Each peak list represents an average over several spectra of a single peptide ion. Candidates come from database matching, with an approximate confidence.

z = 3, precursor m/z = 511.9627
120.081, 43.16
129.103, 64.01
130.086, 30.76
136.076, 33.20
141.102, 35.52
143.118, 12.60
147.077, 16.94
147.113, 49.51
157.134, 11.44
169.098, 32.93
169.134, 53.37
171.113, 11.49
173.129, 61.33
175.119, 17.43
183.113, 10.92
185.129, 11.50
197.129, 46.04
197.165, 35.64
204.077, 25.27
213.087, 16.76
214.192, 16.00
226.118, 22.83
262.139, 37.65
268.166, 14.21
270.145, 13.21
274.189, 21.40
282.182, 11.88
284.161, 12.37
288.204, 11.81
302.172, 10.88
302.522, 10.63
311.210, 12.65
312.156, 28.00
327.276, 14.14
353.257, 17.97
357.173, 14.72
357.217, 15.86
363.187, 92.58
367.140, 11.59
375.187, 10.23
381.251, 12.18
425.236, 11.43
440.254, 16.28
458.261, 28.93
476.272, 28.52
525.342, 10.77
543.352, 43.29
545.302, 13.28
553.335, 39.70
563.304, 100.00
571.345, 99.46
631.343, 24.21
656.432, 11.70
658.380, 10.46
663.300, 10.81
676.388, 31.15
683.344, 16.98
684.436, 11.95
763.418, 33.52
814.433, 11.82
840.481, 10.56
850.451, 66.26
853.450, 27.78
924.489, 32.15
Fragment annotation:
- y1+ +K, 147.113
- y2+ +D, 262.139
- y3+ +T, 363.187
- y4+ +I, 476.272
- y5+ +S, 563.304
- y6+ +L, 676.388
- y7+ +S, 763.418
- y8+ +S, 850.451
- b3+ +KID, 357.217
- b4+ +T, 458.261
- b5+ +I, 571.345
- b6+ +I, 684.436
- y1-H2O+, 129.103
- y1-NH3+, 130.086
- y6-H2O+, 658.380
- b4-H2O+, 440.254
- b5-H2O+, 553.335
- b8-H2O+, 840.481
- a2+, 214.192
- a5+, 543.352
- a6+, 656.432
- int SIT-H2O, 284.161
- int SIT, 302.172
- int SSLS, 375.187
Peptide candidates:
1. KIDTIISSLSITDK 0.99
Mods: none | Elemental formula: C67H120N16O24 | Intensity explained: 51% | Bond coverage: 11 of 13

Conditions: The sample was obtained from Escherichia coli. The experiment used HCD for fragmentation.